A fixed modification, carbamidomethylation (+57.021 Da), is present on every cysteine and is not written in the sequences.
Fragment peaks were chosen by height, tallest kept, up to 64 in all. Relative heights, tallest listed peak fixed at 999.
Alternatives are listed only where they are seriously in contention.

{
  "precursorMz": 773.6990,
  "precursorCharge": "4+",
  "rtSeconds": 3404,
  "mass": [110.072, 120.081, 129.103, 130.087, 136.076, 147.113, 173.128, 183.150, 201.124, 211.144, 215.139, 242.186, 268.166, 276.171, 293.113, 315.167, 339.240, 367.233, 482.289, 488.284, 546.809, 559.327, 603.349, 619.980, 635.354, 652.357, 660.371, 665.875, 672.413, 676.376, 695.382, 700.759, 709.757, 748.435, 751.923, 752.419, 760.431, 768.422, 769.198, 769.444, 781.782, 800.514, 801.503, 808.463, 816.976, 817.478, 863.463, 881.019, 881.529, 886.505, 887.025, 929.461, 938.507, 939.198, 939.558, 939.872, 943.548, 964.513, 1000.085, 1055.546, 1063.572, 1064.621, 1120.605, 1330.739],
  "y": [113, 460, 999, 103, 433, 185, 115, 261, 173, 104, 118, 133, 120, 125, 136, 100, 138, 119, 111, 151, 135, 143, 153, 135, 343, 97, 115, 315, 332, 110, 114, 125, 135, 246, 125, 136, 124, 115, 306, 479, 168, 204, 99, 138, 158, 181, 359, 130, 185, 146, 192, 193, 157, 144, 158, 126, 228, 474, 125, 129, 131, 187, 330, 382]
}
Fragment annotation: y1 +K 147.11, y4 +NQV 488.28, y5 +F 635.35, y6 +L 748.44, y7 +D 863.46, y8 +T 964.51, y9 +V 1063.57, y10 +G 1120.61, y12 +PL 1330.74, y12++ 665.88, y17++ 943.55, y18++ +L 1000.09, b18++ 1064.62, y1-H2O 129.10, y1-NH3 130.09, b10-NH3++ 652.36, b11-H2O++ 695.38, b12-H2O++ 751.92, b12-NH3++ 752.42, b13-H2O++ 808.46, parent-H2O++++ 769.20, parent-NH3++++ 769.44, internal-SL-CO 173.13, internal-PL-CO 183.15, internal-SL 201.12, internal-PL 211.14, internal-KL 242.19, internal-PLG 268.17, internal-YE 293.11, internal-LNS 315.17, internal-LKP 339.24, internal-PLGV 367.23, immonium F 120.08, immonium Y 136.08
Likeliest peptide: [+42.0106]-FKLEIKYELNSLLKPLGVTDLFNQVK
Certainty: fairly confident
Other contenders: none close
Mods: acetylation on the N-terminus
Molecular formula: C146H235N33O40
Bond coverage: 11 of 25
Order taken from the database: F1-E8, N10-K14, P15-L16, N23-V25

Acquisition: The biological source of the sample is Homo sapiens. Fragmentation | HCD.